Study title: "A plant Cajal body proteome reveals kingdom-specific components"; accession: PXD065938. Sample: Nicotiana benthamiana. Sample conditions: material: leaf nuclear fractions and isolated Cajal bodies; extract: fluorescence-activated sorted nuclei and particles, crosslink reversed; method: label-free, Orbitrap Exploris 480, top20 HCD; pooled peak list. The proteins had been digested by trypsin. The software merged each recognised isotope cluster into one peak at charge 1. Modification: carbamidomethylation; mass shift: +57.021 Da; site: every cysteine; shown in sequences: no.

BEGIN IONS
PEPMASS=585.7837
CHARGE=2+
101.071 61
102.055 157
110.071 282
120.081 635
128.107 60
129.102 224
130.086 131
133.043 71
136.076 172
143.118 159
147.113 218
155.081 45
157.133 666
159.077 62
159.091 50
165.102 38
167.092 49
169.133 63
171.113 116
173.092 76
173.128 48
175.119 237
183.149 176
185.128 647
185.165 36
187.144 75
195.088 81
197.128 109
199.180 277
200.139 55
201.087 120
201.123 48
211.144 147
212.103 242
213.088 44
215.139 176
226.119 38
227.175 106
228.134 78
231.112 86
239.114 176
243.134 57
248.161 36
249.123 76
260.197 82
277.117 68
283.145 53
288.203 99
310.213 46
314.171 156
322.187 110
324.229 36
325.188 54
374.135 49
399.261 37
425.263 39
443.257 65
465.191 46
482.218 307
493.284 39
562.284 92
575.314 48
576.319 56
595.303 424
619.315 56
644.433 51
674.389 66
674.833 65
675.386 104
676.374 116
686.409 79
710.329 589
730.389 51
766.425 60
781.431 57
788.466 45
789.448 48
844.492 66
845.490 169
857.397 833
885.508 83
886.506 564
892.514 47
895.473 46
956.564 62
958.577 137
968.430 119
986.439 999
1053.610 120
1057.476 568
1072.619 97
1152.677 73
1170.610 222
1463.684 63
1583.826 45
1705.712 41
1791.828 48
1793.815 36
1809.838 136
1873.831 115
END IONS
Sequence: LAEFDLCFR, 99%
Modifications: only the fixed ones
Chemical formula: C53H79N13O15S
Observed mass: 1169.553 Da
Residues the ladder does not order: none
What each peak is:
175.119 → y1
322.187 → y2
482.218 → y3
595.303 → y4
710.329 → y5
857.397 → y6
986.439 → y7
1057.476 → y8
185.128 → b2
314.171 → b3
465.191 → y3-NH3
968.430 → y7-H2O
157.133 → a2
173.092 → int(AE-CO)
201.087 → int(AE)
249.123 → int(EF-CO)
277.117 → int(EF)
102.055 → imm(E)
120.081 → imm(F)
133.043 → imm(C(cam))